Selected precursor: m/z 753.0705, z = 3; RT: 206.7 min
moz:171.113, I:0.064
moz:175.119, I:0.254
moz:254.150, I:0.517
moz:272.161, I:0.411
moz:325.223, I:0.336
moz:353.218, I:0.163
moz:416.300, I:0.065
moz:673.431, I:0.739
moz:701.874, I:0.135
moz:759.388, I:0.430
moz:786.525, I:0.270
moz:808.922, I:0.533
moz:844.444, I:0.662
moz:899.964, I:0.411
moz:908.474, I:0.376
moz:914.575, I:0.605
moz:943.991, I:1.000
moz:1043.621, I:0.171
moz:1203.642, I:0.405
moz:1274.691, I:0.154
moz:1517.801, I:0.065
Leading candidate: LGTVAQAVDQAC[Carbamidomethyl]EGAISAVLKR, very strong, 99%
Modified residues: carbamidomethylation on C12
Elemental formula: C95H165N29O32S
Calculated monoisotopic mass: 2256.1896 Da
Precursor mass error: +0.0 ppm
Bonds covered: 16 of 21
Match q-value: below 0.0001
Stretches of unproven order: L1-G2, G14-A15, S17-V19, L20-K21
Explained peaks: {"b2": 171.113, "y1": 175.119, "b3-H2O": 254.150, "b3": 272.161, "b4-H2O": 353.218, "y3": 416.300, "y6": 673.431, "y13^2": 701.874, "y14^2": 759.388, "y7": 786.525, "y15^2": 808.922, "y16^2": 844.444, "y17-NH3^2": 899.964, "y17^2": 908.474, "y9": 914.575, "y18^2": 943.991, "y10": 1043.621, "y11": 1203.642, "y12": 1274.691, "y14": 1517.801}

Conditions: The analysed material came from Pseudomonas putida KT2440. Experimental condition: strain: PaW85 (KT2440 isogenic); material: whole cells; genotype: truA deletion; medium: M9 glucose + casamino acids; time: mid-log phase. Protease: trypsin. The instrument was LTQ Orbitrap XL.